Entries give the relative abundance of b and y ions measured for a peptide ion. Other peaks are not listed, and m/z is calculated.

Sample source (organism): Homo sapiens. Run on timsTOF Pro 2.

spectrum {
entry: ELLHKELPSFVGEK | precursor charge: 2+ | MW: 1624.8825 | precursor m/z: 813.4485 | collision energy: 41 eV
333.177   0.648 [y3+],
356.218   0.721 [b3+],
493.277   0.430 [b4+],
621.372   0.441 [b5+],
750.414   0.799 [b6+],
763.398   0.849 [y7+],
863.499   1.000 [b7+],
876.483   0.475 [y8+],
1005.525   0.307 [y9+],
1133.620   0.458 [y10+]
}

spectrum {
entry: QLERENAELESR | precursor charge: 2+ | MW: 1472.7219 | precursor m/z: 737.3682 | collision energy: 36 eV
633.320   0.675 [y5+],
656.336   0.530 [b5+],
704.357   0.695 [y6+],
818.400   0.729 [y7+],
947.443   0.497 [y8+],
970.459   0.656 [b8+],
1212.585   1.000 [b10+]
}

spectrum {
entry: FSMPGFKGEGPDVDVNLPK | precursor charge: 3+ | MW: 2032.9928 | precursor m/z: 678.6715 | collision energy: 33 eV
366.148   0.183 [b3+],
392.732   0.320 [y7++],
519.739   0.477 [b10++],
570.361   0.134 [y5+],
684.362   0.320 [y13++],
685.388   0.249 [y6+],
757.896   0.329 [y14++],
784.456   0.286 [y7+],
834.933   1.000 [y16++],
852.407   0.146 [b8+],
899.483   0.136 [y8+],
900.453   0.249 [y17++],
943.969   0.322 [y18++],
944.451   0.270 [b18++],
996.536   0.156 [y9+],
1038.471   0.103 [b10+],
1053.557   0.124 [y10+],
1239.622   0.114 [y12+]
}